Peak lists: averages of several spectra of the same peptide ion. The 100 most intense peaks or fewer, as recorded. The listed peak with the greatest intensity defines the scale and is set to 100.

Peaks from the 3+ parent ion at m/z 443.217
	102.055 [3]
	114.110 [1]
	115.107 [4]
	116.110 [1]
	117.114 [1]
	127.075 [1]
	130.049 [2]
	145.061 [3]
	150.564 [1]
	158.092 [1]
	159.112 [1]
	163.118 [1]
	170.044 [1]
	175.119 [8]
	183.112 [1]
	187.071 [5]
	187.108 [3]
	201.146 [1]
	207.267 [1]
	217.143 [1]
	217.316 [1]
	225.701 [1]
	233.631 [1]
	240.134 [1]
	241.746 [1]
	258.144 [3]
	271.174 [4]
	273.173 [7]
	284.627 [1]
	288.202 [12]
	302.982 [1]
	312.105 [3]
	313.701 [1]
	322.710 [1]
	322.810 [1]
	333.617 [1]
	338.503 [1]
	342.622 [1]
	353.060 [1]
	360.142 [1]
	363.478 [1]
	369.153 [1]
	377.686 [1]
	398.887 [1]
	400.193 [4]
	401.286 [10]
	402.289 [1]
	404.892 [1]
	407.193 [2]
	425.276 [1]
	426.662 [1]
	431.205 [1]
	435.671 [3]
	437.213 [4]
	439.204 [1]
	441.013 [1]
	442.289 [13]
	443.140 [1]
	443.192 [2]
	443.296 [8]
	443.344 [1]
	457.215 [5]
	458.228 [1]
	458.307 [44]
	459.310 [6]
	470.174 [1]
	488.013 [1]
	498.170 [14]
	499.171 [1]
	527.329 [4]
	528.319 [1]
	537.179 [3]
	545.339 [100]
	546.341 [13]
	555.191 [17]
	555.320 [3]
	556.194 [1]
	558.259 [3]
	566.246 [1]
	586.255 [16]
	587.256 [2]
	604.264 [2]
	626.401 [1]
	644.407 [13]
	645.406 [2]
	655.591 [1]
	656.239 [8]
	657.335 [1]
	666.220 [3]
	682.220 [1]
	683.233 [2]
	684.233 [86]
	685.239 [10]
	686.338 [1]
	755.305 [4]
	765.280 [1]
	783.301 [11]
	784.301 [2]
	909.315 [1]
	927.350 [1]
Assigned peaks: y(1) +R (175.12); y(2) +L (288.20); y(3) +L (401.29); y(3)++ (201.15); y(4) +G (458.31); y(5) +S (545.34); y(5)++ (273.17); y(6) +V (644.41); y(6)++ (322.71); b(1) +(+144.10)-S(+79.97) (312.11); b(3) +GE (498.17); b(4) +G (555.19); b(5) +E (684.23); b(6) +V (783.30); b(8) +SG (927.35); y(1)-NH3 (158.09); y(2)-NH3 (271.17); y(5)-H2O (527.33); y(6)-H2O (626.40); y(6)-H2O++ (313.70); b(3)-H3PO4 (400.19); b(4)-H3PO4 (457.22); b(4)-H2O (537.18); b(5)-H3PO4 (586.26); b(5)-H2O (666.22); a(3) (470.17); a(5) (656.24); a(6) (755.31); prec-H2O+++ (437.21); internal SG (145.06); internal VS-CO (159.11); internal GE (187.07); internal VS (187.11); internal SGL-H2O (240.13); internal SGL (258.14); Imm-E (102.06); reporter ion (114.11); reporter ion (115.11); reporter ion (116.11); reporter ion (117.11); y(3) iso1 (402.29); y(4) iso1 (459.31); b(3) iso1 (499.17); y(5) iso1 (546.34); b(4) iso1 (556.19); b(5)-H3PO4 iso1 (587.26); y(6) iso1 (645.41); b(5) iso1 (685.24); b(6) iso1 (784.30)
Assignment: (+144.10)-S(+79.97)GEGEVSGLLR
ID confidence: 99%
Modified residues: an iTRAQ 4-plex tag on the N-terminus and phosphorylation on S1
Chemical formula: C49[13C]3H91N15[15N]O22P
Backbone bonds with an ion: 9 of 10
Protein match: Transcription intermediary factor 1-beta (Trim28, Q62318)
Protein positions: 473-483
Organism: Mus musculus
Order not shown by the fragments: G2-E3

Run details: The sample derives from Mus musculus. Fragmented using HCD.